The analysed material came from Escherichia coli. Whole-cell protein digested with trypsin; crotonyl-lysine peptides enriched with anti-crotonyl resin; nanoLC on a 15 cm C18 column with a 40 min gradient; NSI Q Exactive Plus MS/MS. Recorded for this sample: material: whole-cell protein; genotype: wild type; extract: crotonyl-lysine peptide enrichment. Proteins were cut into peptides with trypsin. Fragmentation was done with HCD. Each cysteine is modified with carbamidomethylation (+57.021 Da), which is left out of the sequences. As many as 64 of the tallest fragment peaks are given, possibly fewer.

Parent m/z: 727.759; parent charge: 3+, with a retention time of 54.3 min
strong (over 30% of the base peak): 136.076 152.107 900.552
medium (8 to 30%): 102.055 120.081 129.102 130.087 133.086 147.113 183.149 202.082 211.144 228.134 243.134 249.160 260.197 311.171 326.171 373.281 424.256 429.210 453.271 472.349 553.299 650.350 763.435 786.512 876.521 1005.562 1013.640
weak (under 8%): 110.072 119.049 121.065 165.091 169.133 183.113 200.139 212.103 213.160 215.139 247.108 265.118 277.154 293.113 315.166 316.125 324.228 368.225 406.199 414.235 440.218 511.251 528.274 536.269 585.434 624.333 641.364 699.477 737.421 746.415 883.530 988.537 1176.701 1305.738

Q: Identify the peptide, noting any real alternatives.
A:
  LNK[Crotonyl]EPIIEYLNSNIVLLK	99%

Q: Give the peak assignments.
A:
Imm-E 102.06
y1-H2O 129.10
y1-NH3 130.09
Imm-Y 136.08
y1 147.11
int. PI-CO 183.15
a2 200.14
int. NS 202.08
int. PI 211.14
int. IV 213.16
int. IE-CO 215.14
b2 228.13
int. IE 243.13
y2 260.20
int. EY-CO 265.12
b4 2+ 277.15
int. EY 293.11
int. NK[Crotonyl] 311.17
int. LNS 315.17
int. NSN 316.13
int. PII 324.23
int. K[Crotonyl]E 326.17
y3 373.28
int. IEY 406.20
int. SNIV 414.24
b3 424.26
int. LNSN 429.21
int. NK[Crotonyl]E 440.22
int. EPII 453.27
y4 472.35
b4-NH3 536.27
b4 553.30
y5 585.43
b10 2+ 641.36
b5 650.35
y6 699.48
b6-NH3 746.42
b6 763.44
y7 786.51
b7 876.52
y8-NH3 883.53
y8 900.55
b8-NH3 988.54
b8 1005.56
y9 1013.64
y10 1176.70
y11 1305.74

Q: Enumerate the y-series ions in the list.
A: y1, y2, y3, y4, y5, y6, y7, y8, y9, y10 and y11.

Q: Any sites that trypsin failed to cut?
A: Zero missed sites.

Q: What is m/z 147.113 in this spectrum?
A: At m/z 147.113 the ion is y1, which denotes the last residue (K), charge 1+.

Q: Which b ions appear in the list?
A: b2, b3, b4, b5, b6, b7, b8 and b10.